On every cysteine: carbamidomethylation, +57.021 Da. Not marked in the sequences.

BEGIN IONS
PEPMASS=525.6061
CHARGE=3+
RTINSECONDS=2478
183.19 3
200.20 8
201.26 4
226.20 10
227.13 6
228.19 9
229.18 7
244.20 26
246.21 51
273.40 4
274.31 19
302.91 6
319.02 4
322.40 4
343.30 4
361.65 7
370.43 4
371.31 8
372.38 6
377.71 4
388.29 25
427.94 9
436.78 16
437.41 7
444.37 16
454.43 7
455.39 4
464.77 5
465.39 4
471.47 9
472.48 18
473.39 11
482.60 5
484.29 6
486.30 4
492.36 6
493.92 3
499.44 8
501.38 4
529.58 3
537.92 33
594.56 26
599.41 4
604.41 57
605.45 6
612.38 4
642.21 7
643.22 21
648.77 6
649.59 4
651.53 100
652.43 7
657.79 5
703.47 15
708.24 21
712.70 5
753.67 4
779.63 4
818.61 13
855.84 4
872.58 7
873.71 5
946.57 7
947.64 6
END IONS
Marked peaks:
226.20 y(2)-H2O
244.20 y(2)
246.21 a(2)
274.31 b(2)
388.29 b(3)
427.94 b(7)-H2O++
436.78 b(7)++
444.37 y(4)
472.48 y(12)+++
484.29 b(4)-NH3
486.30 b(8)++
501.38 b(4)
537.92 y(9)++
594.56 y(10)++
604.41 y(5)
605.45 y(5) 13C
612.38 b(5)-NH3
651.53 y(11)++
703.47 y(6)
708.24 y(12)++
818.61 y(7)
872.58 b(7)
873.71 b(7) 13C
946.57 y(8)
Possible peptides:
  CLNIKQDVCSLPK [99%]
Chemical formula: C66H115N19O21S2
Calculated monoisotopic mass: 1573.7956 Da
Precursor mass error: +0.5 ppm
Matched intensity: 68%
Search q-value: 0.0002
Measured neutral mass: 1573.796 Da
Stretches of unproven order: S10-L11, P12-K13

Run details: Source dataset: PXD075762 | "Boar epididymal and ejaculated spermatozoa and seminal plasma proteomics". The sample was prepared from Sus scrofa domesticus. Recorded for this sample: strain: Pietrain; material: epididymal spermatozoa; health: mature fertile; fraction: gel band 18; extract: SDS extraction, SDS-PAGE in-gel tryptic digest. Proteins were cut into peptides with trypsin. For these measurements the instrument was LTQ Orbitrap Velos and fragmentation was done by CID. Fragment masses are of low resolution, good to about 0.5 m/z.